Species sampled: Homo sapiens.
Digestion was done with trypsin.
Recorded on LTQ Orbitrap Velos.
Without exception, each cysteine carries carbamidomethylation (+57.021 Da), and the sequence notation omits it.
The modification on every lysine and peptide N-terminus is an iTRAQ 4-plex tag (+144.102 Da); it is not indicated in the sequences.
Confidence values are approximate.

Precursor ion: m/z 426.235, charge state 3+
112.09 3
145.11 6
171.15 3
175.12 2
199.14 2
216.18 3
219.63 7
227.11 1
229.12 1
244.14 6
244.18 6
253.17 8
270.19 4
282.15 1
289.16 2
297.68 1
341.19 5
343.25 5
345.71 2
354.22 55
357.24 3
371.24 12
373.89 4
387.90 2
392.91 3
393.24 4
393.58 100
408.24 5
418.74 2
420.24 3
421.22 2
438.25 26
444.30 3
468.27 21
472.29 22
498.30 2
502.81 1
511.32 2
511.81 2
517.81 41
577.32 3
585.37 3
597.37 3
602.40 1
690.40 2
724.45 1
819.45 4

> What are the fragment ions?
175.12 y1, 244.18 b1, 343.25 b2, 472.29 b3, 585.37 b4, 371.24 b5++, 244.14 y2-H3PO4, 341.19 y3-H3PO4, 438.25 y4-H3PO4, 219.63 y4-H3PO4++, 297.68 y5-H3PO4++, 354.22 y6-H3PO4++, 418.74 y7-H3PO4++, 724.45 b5-NH3, 502.81 b8-H3PO4++, 216.18 a1, 444.30 a3, 393.58 precursor-H3PO4+++, 420.24 precursor-H2O+++, 229.12 VE internal, 270.19 LR internal, 498.30 VELR internal, 112.09 Imm-R-NH3, 145.11 intact tag

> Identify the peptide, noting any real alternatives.
VVELRPPS[Phospho]R
Posterior probability: 0.99